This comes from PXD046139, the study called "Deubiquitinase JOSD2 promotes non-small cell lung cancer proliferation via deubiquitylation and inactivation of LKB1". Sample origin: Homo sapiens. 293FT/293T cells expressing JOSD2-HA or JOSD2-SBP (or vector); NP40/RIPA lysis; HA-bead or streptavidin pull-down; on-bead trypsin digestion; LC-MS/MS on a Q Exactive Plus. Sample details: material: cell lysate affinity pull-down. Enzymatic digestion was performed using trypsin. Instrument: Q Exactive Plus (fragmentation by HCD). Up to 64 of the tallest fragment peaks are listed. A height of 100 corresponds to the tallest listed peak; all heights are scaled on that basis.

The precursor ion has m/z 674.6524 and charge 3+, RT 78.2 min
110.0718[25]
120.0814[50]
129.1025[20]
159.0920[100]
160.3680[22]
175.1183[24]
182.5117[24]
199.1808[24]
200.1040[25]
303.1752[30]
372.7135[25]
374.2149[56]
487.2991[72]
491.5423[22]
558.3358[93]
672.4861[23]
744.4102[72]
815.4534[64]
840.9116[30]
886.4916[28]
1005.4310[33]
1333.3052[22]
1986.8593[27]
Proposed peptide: AQEAAEFEEMAAWALAAGR (99%)
PTMs: none
Chemical formula: C88H132N24O29S
Monoisotopic mass: 2020.9313 Da
Mass error: +2.0 ppm
Species: Homo sapiens
Order not shown by the fragments: A1-Q2, E3-E9, A17-G18
Fragment ions: 120.08 is imm F; 159.09 is imm W; 175.12 is y1; 200.10 is b2; 303.18 is y3; 372.71 is y7++; 374.21 is y4; 487.30 is y5; 558.34 is y6; 744.41 is y7; 815.45 is y8; 886.49 is y9; 1005.43 is b9